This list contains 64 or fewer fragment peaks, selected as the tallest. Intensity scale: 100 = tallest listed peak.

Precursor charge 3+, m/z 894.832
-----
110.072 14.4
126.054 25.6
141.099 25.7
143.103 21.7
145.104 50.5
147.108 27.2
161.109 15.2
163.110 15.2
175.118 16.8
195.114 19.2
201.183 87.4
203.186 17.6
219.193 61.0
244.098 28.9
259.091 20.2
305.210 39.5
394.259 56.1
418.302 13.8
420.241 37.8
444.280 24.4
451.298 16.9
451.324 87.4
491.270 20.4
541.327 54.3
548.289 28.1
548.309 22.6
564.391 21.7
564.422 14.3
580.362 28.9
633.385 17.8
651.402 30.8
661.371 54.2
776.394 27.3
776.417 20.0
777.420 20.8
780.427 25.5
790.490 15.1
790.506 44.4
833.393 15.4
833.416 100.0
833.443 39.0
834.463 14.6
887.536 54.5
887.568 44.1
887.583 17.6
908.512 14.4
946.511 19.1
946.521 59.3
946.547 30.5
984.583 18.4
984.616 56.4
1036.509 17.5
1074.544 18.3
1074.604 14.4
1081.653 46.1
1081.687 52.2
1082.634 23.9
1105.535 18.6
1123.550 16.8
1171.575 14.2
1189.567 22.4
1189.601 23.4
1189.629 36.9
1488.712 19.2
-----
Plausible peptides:
1. [iTRAQ8plex]-DAGIN[Deamidated]GIQDVEALPPPPEIK[iTRAQ8plex] (almost certain)
PTMs: an iTRAQ 8-plex tag on the N-terminus, deamidation on N5 and an iTRAQ 8-plex tag on K20
Molecular formula: C106[13C]14H196N28[15N]2O38
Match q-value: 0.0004
Ions assigned:
* 305.210 = intact tag
* 420.241 = b1
* 444.280 = y5^2
* 451.324 = y1
* 491.270 = b2
* 541.327 = y7^2
* 548.289 = b3
* 564.391 = y2
* 633.385 = y9^2
* 661.371 = b4
* 776.417 = b5
* 790.490 = y4
* 833.443 = b6
* 887.536 = y5
* 946.511 = b7
* 984.616 = y6
* 1081.653 = y7
* 1171.575 = b9-18
* 1189.601 = b9

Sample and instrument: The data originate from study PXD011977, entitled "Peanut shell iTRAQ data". Sample source (organism): Arachis hypogaea. Proteins were proteolysed with trypsin. Instrument of acquisition: TripleTOF 5600.